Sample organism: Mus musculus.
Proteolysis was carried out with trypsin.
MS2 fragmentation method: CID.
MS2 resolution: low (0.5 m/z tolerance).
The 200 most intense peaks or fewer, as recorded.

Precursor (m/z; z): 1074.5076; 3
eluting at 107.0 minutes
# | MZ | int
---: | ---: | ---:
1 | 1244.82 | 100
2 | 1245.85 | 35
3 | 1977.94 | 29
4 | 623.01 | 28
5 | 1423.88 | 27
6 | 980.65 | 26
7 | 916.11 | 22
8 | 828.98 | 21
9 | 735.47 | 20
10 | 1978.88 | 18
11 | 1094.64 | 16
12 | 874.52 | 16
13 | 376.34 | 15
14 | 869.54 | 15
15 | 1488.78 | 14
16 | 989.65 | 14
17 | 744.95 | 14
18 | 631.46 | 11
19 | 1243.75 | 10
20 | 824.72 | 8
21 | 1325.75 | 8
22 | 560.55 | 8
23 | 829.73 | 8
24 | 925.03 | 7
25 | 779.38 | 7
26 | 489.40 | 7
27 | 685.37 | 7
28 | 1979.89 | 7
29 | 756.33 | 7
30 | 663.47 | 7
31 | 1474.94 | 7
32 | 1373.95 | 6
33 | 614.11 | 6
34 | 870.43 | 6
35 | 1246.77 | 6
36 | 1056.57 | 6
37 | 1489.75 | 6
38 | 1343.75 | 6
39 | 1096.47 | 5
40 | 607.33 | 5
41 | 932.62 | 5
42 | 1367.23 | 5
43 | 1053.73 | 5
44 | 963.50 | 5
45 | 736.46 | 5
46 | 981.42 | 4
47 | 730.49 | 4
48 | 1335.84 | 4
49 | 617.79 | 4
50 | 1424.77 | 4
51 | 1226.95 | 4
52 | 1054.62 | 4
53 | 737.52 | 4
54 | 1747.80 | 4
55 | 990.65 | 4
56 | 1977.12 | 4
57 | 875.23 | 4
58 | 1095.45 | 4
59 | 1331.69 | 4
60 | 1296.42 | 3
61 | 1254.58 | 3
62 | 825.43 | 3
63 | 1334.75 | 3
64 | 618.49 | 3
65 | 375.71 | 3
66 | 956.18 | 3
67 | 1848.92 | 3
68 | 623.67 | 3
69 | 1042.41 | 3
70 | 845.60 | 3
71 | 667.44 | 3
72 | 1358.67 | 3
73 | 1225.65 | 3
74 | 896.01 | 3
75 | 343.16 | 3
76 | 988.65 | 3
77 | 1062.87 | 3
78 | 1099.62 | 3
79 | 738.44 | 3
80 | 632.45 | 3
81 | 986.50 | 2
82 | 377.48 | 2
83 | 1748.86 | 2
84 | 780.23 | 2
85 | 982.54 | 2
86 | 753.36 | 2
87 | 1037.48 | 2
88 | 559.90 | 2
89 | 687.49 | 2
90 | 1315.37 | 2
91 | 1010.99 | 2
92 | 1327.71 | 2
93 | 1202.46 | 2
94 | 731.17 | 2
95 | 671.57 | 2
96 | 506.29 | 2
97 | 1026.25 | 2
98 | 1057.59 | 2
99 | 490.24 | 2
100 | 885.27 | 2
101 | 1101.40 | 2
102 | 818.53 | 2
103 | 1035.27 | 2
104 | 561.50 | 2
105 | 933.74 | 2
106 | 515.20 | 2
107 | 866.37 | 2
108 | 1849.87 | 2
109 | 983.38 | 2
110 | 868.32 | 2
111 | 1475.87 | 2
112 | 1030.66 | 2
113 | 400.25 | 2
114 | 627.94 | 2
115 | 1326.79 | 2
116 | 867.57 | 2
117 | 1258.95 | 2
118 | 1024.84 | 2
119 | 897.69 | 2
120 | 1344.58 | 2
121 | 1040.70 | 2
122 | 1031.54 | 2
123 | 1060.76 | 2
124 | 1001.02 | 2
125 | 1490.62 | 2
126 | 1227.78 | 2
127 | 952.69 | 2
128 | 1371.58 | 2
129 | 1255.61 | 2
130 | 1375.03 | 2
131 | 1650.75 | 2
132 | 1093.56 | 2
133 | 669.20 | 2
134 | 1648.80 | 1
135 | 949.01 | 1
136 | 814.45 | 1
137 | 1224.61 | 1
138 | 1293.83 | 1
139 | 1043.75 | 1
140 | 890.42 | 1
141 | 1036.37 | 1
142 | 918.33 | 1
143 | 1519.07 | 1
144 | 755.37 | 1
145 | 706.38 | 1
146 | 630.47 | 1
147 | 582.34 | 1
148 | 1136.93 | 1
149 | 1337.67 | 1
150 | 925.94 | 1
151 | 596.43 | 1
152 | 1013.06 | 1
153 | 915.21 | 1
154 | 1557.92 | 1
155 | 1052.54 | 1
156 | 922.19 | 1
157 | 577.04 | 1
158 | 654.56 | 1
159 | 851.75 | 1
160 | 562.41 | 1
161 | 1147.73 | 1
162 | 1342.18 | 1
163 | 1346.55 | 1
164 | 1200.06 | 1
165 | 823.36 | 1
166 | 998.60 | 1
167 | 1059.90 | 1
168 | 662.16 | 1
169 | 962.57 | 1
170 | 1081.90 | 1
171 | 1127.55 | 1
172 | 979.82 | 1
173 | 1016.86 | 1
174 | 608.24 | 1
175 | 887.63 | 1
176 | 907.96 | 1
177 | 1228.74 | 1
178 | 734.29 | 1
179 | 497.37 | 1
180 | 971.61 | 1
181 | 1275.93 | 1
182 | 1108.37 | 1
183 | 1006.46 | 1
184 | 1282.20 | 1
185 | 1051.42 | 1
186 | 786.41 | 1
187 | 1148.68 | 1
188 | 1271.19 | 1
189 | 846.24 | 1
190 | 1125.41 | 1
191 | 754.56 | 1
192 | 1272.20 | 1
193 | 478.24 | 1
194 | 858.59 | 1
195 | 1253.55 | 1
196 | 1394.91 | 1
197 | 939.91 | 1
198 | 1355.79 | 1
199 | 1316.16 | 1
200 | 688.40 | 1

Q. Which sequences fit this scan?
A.
  [+229.1629]-M[+15.9949]TEQPMMC[+57.0215]AYC[+57.0215]VTEPSAGSDVAAIK[+229.1629], probability 0.98

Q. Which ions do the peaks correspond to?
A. 376.34 = y1, 377.48 = y1 iso1, 489.40 = y2, 490.24 = y2 iso1, 560.55 = y3, 561.50 = y3 iso1, 607.33 = b3, 608.24 = b3 iso1, 623.01 = y11^2+, 631.46 = y4, 632.45 = y4 iso1, 687.49 = y12^2+, 735.47 = b4, 736.46 = b4 iso1, 744.95 = b10^2+, 845.60 = y6, 874.52 = b12^2+, 916.11 = b13-H2O^2+, 925.03 = b13^2+, 932.62 = y7, 933.74 = y7 iso1, 963.50 = b6, 980.65 = b14-H2O^2+, 989.65 = y8, 990.65 = y8 iso1, 1094.64 = b7, 1095.45 = b7 iso1, 1244.82 = y11, 1245.85 = y11 iso1, 1254.58 = b8, 1255.61 = b8 iso1, 1325.75 = b9, 1326.79 = b9 iso1, 1331.69 = b22^2+, 1367.23 = b23^2+, 1373.95 = y12, 1375.03 = y12 iso1, 1423.88 = b24^2+, 1474.94 = y13, 1475.87 = y13 iso1, 1488.78 = b10, 1489.75 = b10 iso1, 1747.80 = b12, 1748.86 = b12 iso1, 1848.92 = b13, 1849.87 = b13 iso1, 1977.94 = b14, 1978.88 = b14 iso1

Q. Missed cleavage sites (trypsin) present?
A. No missed sites.

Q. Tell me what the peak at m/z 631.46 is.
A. What appears at m/z 631.46 is y4, namely the last 4 residues (AAIK), charge 1+.

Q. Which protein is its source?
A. Medium-chain specific acyl-CoA dehydrogenase, mitochondrial (Acadm, P45952), residues 149 to 173.